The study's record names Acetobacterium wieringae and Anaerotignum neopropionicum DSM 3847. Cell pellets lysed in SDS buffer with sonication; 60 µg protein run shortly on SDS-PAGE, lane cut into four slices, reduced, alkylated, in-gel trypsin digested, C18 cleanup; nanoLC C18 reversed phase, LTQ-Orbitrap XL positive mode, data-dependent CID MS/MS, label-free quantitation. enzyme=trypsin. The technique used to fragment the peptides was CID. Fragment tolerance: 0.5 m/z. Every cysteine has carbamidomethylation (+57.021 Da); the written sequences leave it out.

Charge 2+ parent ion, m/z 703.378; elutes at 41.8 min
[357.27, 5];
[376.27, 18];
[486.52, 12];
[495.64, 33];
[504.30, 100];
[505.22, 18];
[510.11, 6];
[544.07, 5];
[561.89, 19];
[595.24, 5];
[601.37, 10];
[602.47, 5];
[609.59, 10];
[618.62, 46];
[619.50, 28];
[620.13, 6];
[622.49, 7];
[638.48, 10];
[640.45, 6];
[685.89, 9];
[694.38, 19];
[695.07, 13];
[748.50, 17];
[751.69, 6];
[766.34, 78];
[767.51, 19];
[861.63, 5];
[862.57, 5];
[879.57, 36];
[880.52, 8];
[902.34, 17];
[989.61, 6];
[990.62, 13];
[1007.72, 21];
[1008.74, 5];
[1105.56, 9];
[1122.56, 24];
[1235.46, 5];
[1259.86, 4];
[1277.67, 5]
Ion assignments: [(504.30, "y4"), (505.22, "y4 isotope"), (510.11, "b5-NH3"), (561.89, "y9(2+)"), (601.37, "y5-H2O"), (602.47, "y5-H2O isotope"), (609.59, "y10-H2O(2+)"), (618.62, "y10(2+)"), (622.49, "b6-H2O"), (640.45, "b6"), (694.38, "precursor-H2O(2+)"), (748.50, "y6-H2O"), (766.34, "y6"), (767.51, "y6 isotope"), (861.63, "y7-H2O"), (879.57, "y7"), (880.52, "y7 isotope"), (902.34, "b8"), (990.62, "y8-NH3"), (1007.72, "y8"), (1008.74, "y8 isotope"), (1105.56, "y9-NH3"), (1122.56, "y9"), (1235.46, "y10"), (1259.86, "b11")]
Leading candidate: GILDQIFDSNRK
Confidence: confident, 99%
Matched intensity: 75%
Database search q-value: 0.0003
Protein match: Protein translocase subunit SecA (secA, A0A1F2PM99)